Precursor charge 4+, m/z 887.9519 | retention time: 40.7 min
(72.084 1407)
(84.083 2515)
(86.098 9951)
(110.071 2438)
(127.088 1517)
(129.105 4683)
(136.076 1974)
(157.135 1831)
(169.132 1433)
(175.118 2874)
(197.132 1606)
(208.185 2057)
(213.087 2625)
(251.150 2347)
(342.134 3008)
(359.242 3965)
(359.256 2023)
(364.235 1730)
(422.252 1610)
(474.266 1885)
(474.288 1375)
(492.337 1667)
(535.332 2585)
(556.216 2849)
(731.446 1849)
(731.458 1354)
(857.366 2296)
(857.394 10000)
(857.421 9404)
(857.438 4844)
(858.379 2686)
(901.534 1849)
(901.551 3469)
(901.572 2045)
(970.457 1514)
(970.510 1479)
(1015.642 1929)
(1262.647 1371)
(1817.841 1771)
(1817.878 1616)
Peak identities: no ion series assigned
Peptide call: unassigned

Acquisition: The sample material stems from Streptomyces globisporus. Recorded for this sample: material: mycelium; setting: rhizosphere isolate of wild medicinal plants; medium: ISP-4 broth; time: 3 days growth; extract: intracellular proteins, tryptic digest. Proteolytic enzyme: trypsin. MS/MS acquired on TripleTOF 5600.